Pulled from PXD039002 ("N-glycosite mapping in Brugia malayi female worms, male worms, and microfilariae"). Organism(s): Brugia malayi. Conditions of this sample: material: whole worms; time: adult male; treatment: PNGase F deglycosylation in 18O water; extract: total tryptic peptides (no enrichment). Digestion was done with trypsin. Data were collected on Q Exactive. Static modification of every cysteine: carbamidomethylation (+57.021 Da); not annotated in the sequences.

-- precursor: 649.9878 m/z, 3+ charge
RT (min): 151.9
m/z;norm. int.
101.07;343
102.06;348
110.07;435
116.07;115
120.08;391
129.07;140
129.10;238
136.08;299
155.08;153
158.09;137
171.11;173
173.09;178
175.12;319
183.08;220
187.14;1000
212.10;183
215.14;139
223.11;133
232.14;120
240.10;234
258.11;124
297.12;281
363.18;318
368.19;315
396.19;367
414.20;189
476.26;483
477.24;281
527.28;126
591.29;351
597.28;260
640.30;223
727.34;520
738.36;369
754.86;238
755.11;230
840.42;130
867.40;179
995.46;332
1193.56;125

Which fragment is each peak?
476.26	y4
120.08	Imm-F
738.36	y6
396.19	b5-18
591.29	y5
102.06	a1
101.07	int. AG-28
995.46	y9
175.12	y1
363.18	y3
297.12	b4-18
597.28	y11^2
240.10	b3-18
183.08	b2-18
414.20	b5
867.40	y7
173.09	a2
129.07	int. AG
158.09	y1-17
527.28	b6
1193.56	y11
258.11	b3
232.14	y2

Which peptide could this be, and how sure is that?
EAGGVLLDPTGAEFDIMGR, probability 0.99